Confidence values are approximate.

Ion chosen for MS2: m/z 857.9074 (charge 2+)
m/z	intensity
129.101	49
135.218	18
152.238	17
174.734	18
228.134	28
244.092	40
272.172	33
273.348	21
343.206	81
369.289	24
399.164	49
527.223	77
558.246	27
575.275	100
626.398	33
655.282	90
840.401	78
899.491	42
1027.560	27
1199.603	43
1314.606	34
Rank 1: (ac)-MVQDGDGAASDGLIAPR
Chance of being right: 90%
Lower-ranked matches: none
Modifications: acetylation on the N-terminus
Formula: C70H115N21O27S
Mass error: +0.6 ppm
Share of listed intensity explained: 36%
Backbone bonds with an ion: 7 of 16
Source protein: Actin-associated protein FAM107A (LOC113502409, A0A7E5WGF1)
Position in protein: 1-17
Neutral mass: 1713.800 Da
Interpreted peaks:
343.206 y3
1199.603 y13
899.491 y9
244.092 internal DGA
1314.606 y14
626.398 y6
272.172 y2
1027.560 y11

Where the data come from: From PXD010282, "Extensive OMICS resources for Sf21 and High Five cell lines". The study's record names Spodoptera frugiperda and Trichoplusia ni. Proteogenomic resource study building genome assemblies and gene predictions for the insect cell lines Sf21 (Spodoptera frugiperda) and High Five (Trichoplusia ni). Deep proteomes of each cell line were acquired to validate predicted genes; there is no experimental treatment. Sample details: strain: High Five; material: cells; extract: tryptic peptides, high pH reversed-phase prefractionated; method: MaxQuant Andromeda peak list, HCD FTMS. Proteins were cut into peptides with trypsin. These are deconvoluted peaks, so an ion of higher charge, the precursor included, can appear at its 1+ m/z.